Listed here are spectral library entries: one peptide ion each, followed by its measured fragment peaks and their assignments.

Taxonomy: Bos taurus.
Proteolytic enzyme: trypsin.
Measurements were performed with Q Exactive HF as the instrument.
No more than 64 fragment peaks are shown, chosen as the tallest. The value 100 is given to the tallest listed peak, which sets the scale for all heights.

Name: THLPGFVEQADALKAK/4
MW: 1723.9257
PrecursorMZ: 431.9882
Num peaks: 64
119.049 6
120.081 100 F immonium
129.066 21
129.102 46 y1-H2O
130.065 9
130.086 11 y1-NH3
133.086 12
136.075 23
147.076 9
147.113 24 y1
159.091 8
171.149 16
175.086 8
175.119 8
185.165 7
199.145 10
199.180 28
200.140 7 y2-H2O
201.123 19 y2-NH3
212.104 7
212.957 11
213.159 7
216.123 30 b4-H2O²⁺
217.126 32
218.149 20 y2
227.175 25
229.117 10 int VE
239.114 46 b2
240.097 41 int EQ-H2O
242.185 6 int LK
251.149 8 int HL
258.108 15 int EQ
303.176 9
303.556 8
313.175 15
313.499 6
323.199 6 y6²⁺
326.244 12
346.243 20 y3
352.198 77 b3
352.680 6
404.226 27
409.133 7
413.741 19 y8-H2O²⁺
414.235 42 y8-NH3²⁺
426.157 6
454.240 7
459.327 14 y4
469.749 12
478.264 58 y9-H2O²⁺
487.270 11 y9²⁺
497.191 9
506.270 36 b5
530.363 25 y5
540.256 11
625.344 17 a6
645.389 24 y6
653.339 59 b6
703.348 6
704.354 9
716.432 31 y7
844.481 6 y8
867.405 7
868.422 6
Estimated probability: 99%

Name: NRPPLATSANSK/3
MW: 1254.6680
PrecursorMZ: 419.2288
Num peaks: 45
93.510 18
101.071 21
102.055 18
104.053 16
110.071 37
116.749 14
120.081 29
126.265 15
129.102 88 y1-H2O
130.086 27 y1-NH3
136.075 63
147.112 55 y1
149.024 33
167.081 24
170.935 17
173.092 22 int AT
175.119 85
184.605 41 b3²⁺
195.075 21
199.179 14
201.121 14
211.093 14
212.973 32
219.134 85
232.139 19
233.131 62 b4²⁺
254.126 19 b2-NH3
259.074 31
271.150 69 b2
275.678 18
303.573 18
349.187 18
368.203 100 b3
375.235 23
410.225 19 b8-H2O²⁺
447.222 90
506.254 48 y5
550.346 41 a5
560.300 28
578.337 69 b5
607.300 61 y6
649.370 24 b6
660.330 37 y7-H2O
678.339 26 y7
890.496 16
Estimated probability: 99%

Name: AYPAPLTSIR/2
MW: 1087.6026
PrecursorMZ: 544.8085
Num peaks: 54
84.045 14
84.081 24
85.200 6
86.097 100 L/I immonium
87.056 12
88.040 7
101.071 14
102.055 21
110.071 9
111.658 5
120.081 30
129.102 23
130.087 8
136.076 41 Y immonium
141.102 23 int PA-CO
147.076 11
147.112 18
169.097 42 int PA
169.133 10
171.112 7
175.120 14 y1
183.149 8
187.144 7
197.128 8
201.123 11 int SI
207.112 34 a2
210.346 6
212.970 19
217.081 6
227.175 7
235.108 9 b2
243.134 8
262.141 7
270.146 10
270.508 6
273.166 10
295.147 8
311.429 6
326.619 7
343.713 63 y6²⁺
344.955 6
349.170 7
399.191 8
417.192 7
427.756 21 y8²⁺
446.224 22
476.283 12 y4
527.280 11
628.857 7
686.420 60 y6
689.329 7
757.443 10
807.432 10
854.514 29 y8
Estimated probability: 98%